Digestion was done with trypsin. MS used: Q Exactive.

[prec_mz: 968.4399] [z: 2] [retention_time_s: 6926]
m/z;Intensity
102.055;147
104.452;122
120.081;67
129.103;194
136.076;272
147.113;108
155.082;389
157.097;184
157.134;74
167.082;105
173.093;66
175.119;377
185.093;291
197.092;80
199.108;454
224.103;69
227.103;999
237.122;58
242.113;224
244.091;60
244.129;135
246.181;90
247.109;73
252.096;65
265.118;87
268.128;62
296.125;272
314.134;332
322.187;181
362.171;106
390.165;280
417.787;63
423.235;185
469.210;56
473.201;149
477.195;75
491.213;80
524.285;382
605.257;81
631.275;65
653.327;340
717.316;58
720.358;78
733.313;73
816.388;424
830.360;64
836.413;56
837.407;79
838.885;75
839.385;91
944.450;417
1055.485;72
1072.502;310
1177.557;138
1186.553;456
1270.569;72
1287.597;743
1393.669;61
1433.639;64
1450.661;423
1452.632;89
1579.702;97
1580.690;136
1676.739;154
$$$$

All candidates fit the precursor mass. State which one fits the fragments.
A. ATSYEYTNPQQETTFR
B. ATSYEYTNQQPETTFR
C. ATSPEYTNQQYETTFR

C
Matched b and y ion counts: 8 for A, 8 for B and 15 for C.

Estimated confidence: 99%
Fragment assignments: 175.119 is y(1), 322.187 is y(2), 423.235 is y(3), 524.285 is y(4), 653.327 is y(5), 816.388 is y(6), 944.450 is y(7), 1072.502 is y(8), 1186.553 is y(9), 1287.597 is y(10), 1450.661 is y(11), 1579.702 is y(12), 1676.739 is y(13), 838.885 is y(13)^2, 173.093 is b(2), 1055.485 is y(8)-NH3, 1270.569 is y(10)-NH3, 1433.639 is y(11)-NH3, 717.316 is y(11)-NH3^2, 830.360 is y(13)-NH3^2, 155.082 is b(2)-H2O, 242.113 is b(3)-H2O, 631.275 is b(6)-H2O, 157.097 is internal SP-CO, 167.082 is internal SP-H2O, 185.093 is internal SP, 199.108 is internal PE-CO, 227.103 is internal PE, 237.122 is internal YT-CO, 247.109 is internal YT-H2O, 265.118 is internal YT, 296.125 is internal SPE-H2O, 314.134 is internal SPE, 390.165 is internal PEY, 477.195 is internal SPEY, 491.213 is internal PEYT, 605.257 is internal PEYTN, 733.313 is internal PEYTNQ, 102.055 is imm(E), 120.081 is imm(F), 136.076 is imm(Y), 839.385 is y(13)^2 M+1